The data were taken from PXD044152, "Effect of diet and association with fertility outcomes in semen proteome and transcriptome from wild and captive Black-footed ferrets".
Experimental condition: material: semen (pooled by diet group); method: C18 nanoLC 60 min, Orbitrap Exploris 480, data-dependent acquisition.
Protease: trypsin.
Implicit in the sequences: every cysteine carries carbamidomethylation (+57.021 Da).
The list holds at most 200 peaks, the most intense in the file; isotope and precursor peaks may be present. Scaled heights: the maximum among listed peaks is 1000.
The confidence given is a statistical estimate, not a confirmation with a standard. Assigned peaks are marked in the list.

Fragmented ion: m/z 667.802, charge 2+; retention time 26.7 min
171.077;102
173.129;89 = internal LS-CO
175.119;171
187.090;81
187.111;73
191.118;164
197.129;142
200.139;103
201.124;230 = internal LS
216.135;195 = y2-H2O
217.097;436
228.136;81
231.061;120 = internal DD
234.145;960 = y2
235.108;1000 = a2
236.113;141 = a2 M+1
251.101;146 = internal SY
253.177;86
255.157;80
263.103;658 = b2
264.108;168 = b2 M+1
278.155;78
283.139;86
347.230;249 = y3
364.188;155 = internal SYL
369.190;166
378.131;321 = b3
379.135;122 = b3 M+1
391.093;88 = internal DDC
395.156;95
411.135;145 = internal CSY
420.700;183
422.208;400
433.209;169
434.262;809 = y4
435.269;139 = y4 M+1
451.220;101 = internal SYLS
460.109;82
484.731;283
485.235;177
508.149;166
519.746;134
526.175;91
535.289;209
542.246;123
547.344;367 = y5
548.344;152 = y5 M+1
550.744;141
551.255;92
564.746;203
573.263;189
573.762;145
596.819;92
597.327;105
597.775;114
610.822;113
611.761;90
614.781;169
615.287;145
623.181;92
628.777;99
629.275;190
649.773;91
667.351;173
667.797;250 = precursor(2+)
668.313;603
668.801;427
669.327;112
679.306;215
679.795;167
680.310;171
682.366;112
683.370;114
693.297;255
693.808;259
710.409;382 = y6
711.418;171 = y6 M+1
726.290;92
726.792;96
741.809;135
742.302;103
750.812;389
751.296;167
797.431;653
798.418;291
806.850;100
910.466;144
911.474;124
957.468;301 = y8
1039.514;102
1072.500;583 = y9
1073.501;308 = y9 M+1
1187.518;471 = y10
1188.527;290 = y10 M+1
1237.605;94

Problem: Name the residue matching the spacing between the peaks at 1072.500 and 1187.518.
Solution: The observed gap, 115.018, agrees with the residue mass of aspartate (D), 115.027.

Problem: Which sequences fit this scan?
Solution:
1. FDDCSYLSISK	very high

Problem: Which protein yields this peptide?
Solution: MAC-inhibitory protein (CD59, M3YJC7, Mustela putorius), residues 64 to 74.

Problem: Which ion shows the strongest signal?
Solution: The annotation at m/z 235.108 is a2, which stands for the first 2 residues (FD), charge 1+, minus CO.